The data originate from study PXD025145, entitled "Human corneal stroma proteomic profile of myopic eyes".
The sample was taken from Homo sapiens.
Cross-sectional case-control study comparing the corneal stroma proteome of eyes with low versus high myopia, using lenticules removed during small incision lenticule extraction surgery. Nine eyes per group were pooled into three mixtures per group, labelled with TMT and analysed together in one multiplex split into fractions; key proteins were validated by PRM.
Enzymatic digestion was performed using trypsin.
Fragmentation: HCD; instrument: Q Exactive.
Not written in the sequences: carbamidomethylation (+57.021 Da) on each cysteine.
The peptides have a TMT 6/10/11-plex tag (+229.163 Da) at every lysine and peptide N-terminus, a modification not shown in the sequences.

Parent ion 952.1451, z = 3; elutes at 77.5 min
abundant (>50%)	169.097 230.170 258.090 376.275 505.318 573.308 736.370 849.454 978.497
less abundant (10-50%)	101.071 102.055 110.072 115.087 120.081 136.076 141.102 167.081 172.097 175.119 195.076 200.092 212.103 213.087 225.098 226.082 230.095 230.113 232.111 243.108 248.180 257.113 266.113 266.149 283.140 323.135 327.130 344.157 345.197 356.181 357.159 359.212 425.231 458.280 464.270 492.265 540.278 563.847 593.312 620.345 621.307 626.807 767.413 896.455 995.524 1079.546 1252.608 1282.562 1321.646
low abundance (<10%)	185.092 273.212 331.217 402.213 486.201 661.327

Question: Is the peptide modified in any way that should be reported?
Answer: No, there is none to report.

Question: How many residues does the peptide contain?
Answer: The peptide is 20 residues long.

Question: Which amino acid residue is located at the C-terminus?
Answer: Lysine [K].

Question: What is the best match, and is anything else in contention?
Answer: EVDYLETQNPALPCVEFDEK, 99%

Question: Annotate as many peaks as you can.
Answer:
m/z 230.170: tag ion
m/z 736.370: b4
m/z 573.308: b3
m/z 849.454: b5
m/z 169.097: internal PA
m/z 505.318: y2
m/z 376.275: y1
m/z 258.090: internal PC
m/z 978.497: b6
m/z 1252.608: y8
m/z 212.103: internal NP
m/z 136.076: Imm-Y
m/z 141.102: internal PA-CO
m/z 230.113: internal TQ
m/z 767.413: y4
m/z 120.081: Imm-F
m/z 896.455: y5
m/z 230.095: internal PC-CO
m/z 620.345: y3
m/z 359.212: b1
m/z 102.055: Imm-E
m/z 243.108: internal QN
m/z 357.159: internal PCV
m/z 101.071: Imm-Q
m/z 344.157: internal TQN
m/z 283.140: internal NPA
m/z 458.280: b2
m/z 995.524: y6
m/z 1079.546: b7
m/z 626.807: y8++
m/z 1321.646: b9
m/z 486.201: internal PCVE
m/z 331.217: a1